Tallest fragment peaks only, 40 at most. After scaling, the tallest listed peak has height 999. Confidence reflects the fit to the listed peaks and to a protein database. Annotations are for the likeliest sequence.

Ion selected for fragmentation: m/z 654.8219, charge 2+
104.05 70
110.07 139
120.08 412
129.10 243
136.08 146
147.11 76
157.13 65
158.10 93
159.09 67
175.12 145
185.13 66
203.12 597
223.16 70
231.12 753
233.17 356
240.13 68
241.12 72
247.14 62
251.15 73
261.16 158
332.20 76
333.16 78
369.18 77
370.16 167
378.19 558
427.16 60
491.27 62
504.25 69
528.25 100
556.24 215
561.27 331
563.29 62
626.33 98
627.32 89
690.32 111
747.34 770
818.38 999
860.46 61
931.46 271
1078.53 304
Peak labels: y1 175.12; y6 504.25; y7 561.27; y8 690.32; y9 747.34; y10 818.38; y11 931.46; y12 1078.53; b2 231.12; b3 378.19; b4 491.27; a2 203.12; internal IA-28 157.13; internal IA 185.13; internal FI-28 233.17; internal VF 247.14; internal FI 261.16; internal FIA 332.20; immonium M 104.05; immonium F 120.08
Peptide: MVFIAGEGGGAGSR
Chance of being right: 0.99
Modified residues: none
Formula: C55H89N17O18S
Monoisotopic mass: 1307.6292 Da
Error: +0.0 ppm
Bonds covered: 8 of 13
Measured neutral mass: 1307.629 Da

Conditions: The biological material was derived from Ectocarpus siliculosus. Sample details: strain: Ec32; material: histones from isolated nuclei; extract: acid-extracted histones, SDS-PAGE gel band, protease digest. Proteins were digested with trypsin. Acquisition details: instrument Q Exactive HF-X, fragmentation HCD.